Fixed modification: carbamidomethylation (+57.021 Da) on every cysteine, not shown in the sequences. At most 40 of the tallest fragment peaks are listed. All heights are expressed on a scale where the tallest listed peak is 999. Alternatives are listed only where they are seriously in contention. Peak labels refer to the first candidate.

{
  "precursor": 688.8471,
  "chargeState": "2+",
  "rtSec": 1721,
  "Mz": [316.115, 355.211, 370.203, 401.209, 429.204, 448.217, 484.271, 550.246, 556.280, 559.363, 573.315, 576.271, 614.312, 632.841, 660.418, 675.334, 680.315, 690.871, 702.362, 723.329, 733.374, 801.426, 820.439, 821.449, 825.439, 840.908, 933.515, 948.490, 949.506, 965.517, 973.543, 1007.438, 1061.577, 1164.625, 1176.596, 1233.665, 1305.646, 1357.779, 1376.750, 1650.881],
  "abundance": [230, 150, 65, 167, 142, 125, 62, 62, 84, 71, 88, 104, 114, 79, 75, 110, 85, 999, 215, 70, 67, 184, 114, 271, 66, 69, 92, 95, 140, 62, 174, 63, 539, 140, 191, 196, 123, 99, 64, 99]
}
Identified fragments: 316.115 is b3, 355.211 is y3, 401.209 is y7^2+, 429.204 is b4, 556.280 is y5-17, 573.315 is y5, 576.271 is b5, 675.334 is b6, 702.362 is y6, 801.426 is y7, 948.490 is y8, 1061.577 is y9, 1176.596 is y10, 1305.646 is y11
Peptide: AEDLFVEFAHKA - almost certain, 99%
PTMs: none | Calculated monoisotopic mass: 1375.6772 Da | Bond coverage: 8 of 11 | Source protein: Spectrin alpha chain, erythrocytic 1 (SPTA1, P02549) | Protein positions: 2041-2052 | Measured neutral mass: 1375.680 Da | Order not fixed by the main ion series: F8-A9, H10-A12

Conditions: Taxonomy: Homo sapiens. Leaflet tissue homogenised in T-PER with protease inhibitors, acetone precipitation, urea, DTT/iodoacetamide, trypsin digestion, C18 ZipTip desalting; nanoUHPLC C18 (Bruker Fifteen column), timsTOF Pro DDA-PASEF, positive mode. Cleaved with trypsin.